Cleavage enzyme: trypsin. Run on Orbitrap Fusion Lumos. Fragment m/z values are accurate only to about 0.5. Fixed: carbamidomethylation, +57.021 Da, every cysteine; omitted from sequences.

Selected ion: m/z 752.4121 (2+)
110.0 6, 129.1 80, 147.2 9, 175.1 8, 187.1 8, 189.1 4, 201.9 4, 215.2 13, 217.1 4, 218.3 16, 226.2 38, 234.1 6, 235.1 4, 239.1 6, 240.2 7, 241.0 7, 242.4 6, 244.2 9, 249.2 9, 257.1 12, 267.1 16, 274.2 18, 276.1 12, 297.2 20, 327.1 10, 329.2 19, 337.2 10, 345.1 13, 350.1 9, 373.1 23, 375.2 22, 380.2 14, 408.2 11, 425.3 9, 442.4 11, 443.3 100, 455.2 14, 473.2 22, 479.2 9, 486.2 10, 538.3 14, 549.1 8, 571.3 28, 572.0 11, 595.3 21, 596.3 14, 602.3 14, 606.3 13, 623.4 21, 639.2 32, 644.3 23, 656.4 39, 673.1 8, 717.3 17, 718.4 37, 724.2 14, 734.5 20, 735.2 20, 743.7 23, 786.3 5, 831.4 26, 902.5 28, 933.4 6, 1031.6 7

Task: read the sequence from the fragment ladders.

Neutral mass 1502.810 Da (precursor m/z 752.4121, 2+).

y series read C-terminus first; origin at water plus a proton (19.018):
y1 147.2: +128.2 = K/Q
y2 218.3: +71.1 = A
y4 443.3: +225.0 = possibly K/Q + P (order not shown)
y5 571.3: +128.0 = K/Q
y6 718.4: +147.1 = F
y7 831.4: +113.0 = L/I
y8 902.5: +71.1 = A
y9 1031.6: +129.1 = E
MH+ minus the last y ion: 472.2 = a gap that this step does not resolve

Start at 1.007 (a proton) and follow the b series from the N-terminus:
b2 217.1: +216.1 = possibly D + T, or E + S (order not shown)
b3 345.1: +128.0 = K/Q
b4 473.2: +128.1 = K/Q
b5 602.3: +129.1 = E
b7 786.3: +184.0 = possibly A + L/I, or P + S (order not shown)
b8 933.4: +147.1 = F

These singly charged ions give only part of the sequence: <gap 216.1>(K/Q)(K/Q)EALF(K/Q)<gap 225.0>A(K/Q). Read L as L or I.

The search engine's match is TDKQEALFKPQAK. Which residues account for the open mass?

The gap of 216.1 is TD, calculated 216.075.
The gap of 225.0 is PQ, calculated 225.111.
Its calculated mass is 1502.809 Da, and the precursor gives 1502.810.

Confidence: almost certain
Peaks accounted for:
  129.1 y1-H2O
  147.2 y1
  189.1 a2
  217.1 b2
  218.3 y2
  327.1 b3-H2O
  329.2 y3-NH3
  345.1 b3
  425.3 y4-H2O
  443.3 y4
  455.2 b4-H2O
  473.2 b4
  571.3 y5
  602.3 b5
  644.3 y11 2+ or b11 2+
  718.4 y6
  786.3 b7
  831.4 y7
  902.5 y8
  933.4 b8
  1031.6 y9